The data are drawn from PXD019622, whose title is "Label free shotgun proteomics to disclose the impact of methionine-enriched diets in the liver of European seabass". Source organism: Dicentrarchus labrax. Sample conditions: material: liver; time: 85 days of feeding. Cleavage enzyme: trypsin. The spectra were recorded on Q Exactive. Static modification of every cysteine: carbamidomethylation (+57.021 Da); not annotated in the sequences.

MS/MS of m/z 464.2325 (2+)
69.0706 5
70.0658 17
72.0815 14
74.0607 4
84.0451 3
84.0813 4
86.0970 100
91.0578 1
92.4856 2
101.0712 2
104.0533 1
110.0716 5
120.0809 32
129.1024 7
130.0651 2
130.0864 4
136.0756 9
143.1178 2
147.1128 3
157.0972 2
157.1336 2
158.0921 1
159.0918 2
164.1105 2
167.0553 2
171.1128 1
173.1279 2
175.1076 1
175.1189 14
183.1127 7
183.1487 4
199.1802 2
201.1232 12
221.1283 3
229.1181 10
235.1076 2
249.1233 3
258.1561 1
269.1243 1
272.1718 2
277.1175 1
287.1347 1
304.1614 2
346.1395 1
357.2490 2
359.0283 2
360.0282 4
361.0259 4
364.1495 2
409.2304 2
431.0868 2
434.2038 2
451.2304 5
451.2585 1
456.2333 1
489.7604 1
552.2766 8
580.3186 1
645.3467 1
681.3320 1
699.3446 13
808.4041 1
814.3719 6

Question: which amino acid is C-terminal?
Arginine, symbol R.

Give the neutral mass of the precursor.
Multiplying (m/z − 1.00728) by 2 gives a neutral mass of 926.450 Da.

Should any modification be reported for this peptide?
Negative.

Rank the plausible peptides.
{"IDFTFER": "99%"}

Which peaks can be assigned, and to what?
74.0607,imm(T)
84.0451,imm(E-H2O)
86.0970,imm(L/I)
120.0809,imm(F)
158.0921,y1-NH3+
175.1189,y1+
201.1232,a2+
221.1283,internal FT-CO
229.1181,b2+
249.1233,internal FT
277.1175,internal FE
287.1347,y2-NH3+
304.1614,y2+
346.1395,internal DFT-H2O
364.1495,internal DFT
434.2038,y3-NH3+
451.2304,y3+
552.2766,y4+
681.3320,y5-H2O+
699.3446,y5+
814.3719,y6+